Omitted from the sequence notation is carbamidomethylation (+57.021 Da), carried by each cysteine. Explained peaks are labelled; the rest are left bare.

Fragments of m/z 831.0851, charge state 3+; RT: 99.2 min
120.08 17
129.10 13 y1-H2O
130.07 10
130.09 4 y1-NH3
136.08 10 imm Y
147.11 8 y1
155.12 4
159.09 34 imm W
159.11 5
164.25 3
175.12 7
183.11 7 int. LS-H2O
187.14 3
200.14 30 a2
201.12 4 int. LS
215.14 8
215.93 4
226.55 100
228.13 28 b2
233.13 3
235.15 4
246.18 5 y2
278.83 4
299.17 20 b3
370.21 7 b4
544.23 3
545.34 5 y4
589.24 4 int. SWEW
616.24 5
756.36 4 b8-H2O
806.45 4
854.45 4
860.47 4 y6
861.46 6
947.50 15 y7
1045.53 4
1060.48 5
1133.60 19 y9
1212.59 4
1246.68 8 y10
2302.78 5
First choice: NIAAPYSGNNGWLSVSWEWLVK
Conf.: 90%
Mods: none
Mass error: +0.1 ppm
Share of listed intensity explained: 52%
Backbone bonds with an ion: 10 of 21
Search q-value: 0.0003
Protein match: ABC transporter substrate-binding protein (CBS1_02065, A0ABX5QQP1)
Residues the ladder does not order: N1-I2, P5-W12, S14-V15, W17-E18, W19-L20

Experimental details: The sample is from Fervidobacterium changbaicum. Experimental condition: strain: CBS-1; genome: CP026721. The digestion used trypsin. Instrument | Orbitrap Exploris 480.